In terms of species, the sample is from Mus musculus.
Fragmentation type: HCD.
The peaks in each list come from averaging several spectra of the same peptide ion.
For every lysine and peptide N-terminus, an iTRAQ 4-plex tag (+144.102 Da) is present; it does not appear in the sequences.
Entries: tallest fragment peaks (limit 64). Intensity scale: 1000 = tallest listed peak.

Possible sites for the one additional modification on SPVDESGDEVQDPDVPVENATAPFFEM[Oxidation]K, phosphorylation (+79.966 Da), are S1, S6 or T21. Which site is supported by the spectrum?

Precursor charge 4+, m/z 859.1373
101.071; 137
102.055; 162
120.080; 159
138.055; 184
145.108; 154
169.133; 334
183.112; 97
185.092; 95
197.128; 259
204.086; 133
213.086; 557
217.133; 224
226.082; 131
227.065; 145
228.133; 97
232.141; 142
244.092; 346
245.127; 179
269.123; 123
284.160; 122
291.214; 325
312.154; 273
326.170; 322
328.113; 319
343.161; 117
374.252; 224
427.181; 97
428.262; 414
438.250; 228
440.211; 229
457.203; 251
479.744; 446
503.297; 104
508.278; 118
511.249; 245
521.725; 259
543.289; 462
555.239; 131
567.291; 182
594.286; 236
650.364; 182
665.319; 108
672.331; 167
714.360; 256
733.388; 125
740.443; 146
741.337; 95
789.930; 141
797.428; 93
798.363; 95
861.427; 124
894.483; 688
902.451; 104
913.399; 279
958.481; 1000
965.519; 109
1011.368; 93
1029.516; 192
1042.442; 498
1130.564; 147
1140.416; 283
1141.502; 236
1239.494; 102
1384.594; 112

The observation of b3 at 428.262, b4 at 543.289 and b5 at 672.331 is consistent with S6 and inconsistent with S1. y8 at 1130.564, b9 at 1140.416 and b10 at 1239.494 will fit S6 but will not fit T21. S6 bears the modification, and the peptide is SPVDES[Phospho]GDEVQDPDVPVENATAPFFEM[Oxidation]K.

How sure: 99%
Fragment ions: y1 = 291.21 | y2 = 438.25 | y3 = 567.29 | y4 = 714.36 | y5 = 861.43 | y6 = 958.48 | y6^2 = 479.74 | y7 = 1029.52 | y8 = 1130.56 | b1 = 232.14 | b3 = 428.26 | b4 = 543.29 | b5 = 672.33 | b8 = 1011.37 | b9 = 1140.42 | b10 = 1239.49 | y2-CH4SO = 374.25 | y3-CH4SO = 503.30 | y4-CH4SO = 650.36 | y5-CH4SO = 797.43 | y6-CH4SO = 894.48 | y7-CH4SO = 965.52 | b8-H3PO4 = 913.40 | b9-H3PO4 = 1042.44 | b10-H3PO4 = 1141.50 | b12-H3PO4 = 1384.59 | internal PV-CO = 169.13 | internal DP-CO = 185.09 | internal PV = 197.13 | internal DP = 213.09 | internal PF-CO = 217.13 | internal VQ = 228.13 | internal QD = 244.09 | internal PF = 245.13 | internal PVD = 312.15 | internal PVE = 326.17 | internal DPD = 328.11 | internal VQD = 343.16 | internal DPDV = 427.18 | internal VQDP = 440.21 | internal PDVPV = 508.28 | internal PVENA = 511.25 | Q immonium = 101.07 | E immonium = 102.06 | F immonium = 120.08 | intact tag = 145.11